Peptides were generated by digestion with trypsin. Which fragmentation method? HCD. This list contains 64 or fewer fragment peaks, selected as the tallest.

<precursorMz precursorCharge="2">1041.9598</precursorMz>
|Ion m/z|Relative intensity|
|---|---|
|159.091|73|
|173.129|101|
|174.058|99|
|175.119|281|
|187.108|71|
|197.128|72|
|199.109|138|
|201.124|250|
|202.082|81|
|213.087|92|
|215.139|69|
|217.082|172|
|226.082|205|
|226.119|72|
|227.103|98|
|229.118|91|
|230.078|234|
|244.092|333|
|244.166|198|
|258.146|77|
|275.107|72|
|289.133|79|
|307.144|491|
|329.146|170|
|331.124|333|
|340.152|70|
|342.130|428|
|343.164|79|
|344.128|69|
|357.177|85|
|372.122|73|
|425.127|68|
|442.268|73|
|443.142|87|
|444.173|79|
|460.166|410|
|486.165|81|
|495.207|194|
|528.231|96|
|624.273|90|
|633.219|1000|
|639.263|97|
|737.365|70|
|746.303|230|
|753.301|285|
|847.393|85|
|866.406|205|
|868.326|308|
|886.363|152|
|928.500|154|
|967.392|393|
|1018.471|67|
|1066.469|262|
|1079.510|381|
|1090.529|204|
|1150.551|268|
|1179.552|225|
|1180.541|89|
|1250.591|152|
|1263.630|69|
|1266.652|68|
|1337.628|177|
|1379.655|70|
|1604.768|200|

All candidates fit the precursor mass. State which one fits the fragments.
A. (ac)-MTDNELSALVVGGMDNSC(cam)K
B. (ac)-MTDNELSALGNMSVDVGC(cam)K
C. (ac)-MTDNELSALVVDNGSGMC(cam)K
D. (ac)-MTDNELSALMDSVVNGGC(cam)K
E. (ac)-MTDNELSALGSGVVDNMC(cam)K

Pick C, (ac)-MTDNELSALVVDNGSGMC(cam)K.

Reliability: 99%
Annotation:
| m/z | ion |
|---|---|
| 633.219 | b5 |
| 307.144 | y2 |
| 460.166 | int(TDNE) |
| 967.392 | y9 |
| 331.124 | int(TDN) |
| 868.326 | y8 |
| 753.301 | y7 |
| 1066.469 | y10 |
| 746.303 | b6 |
| 1179.552 | y11 |
| 495.207 | y4 |
| 1337.628 | y13 |
| 329.146 | int(VDN) |
| 1250.591 | y12 |
| 886.363 | b8-H2O |
| 174.058 | b1 |
| 639.263 | y6 |
| 847.393 | y16²⁺ |
| 357.177 | int(NEL) |
| 202.082 | int(GSG) |
| 486.165 | b4-H2O |
| 289.133 | y2-H2O |
| 372.122 | b3-H2O |
| 275.107 | b2 |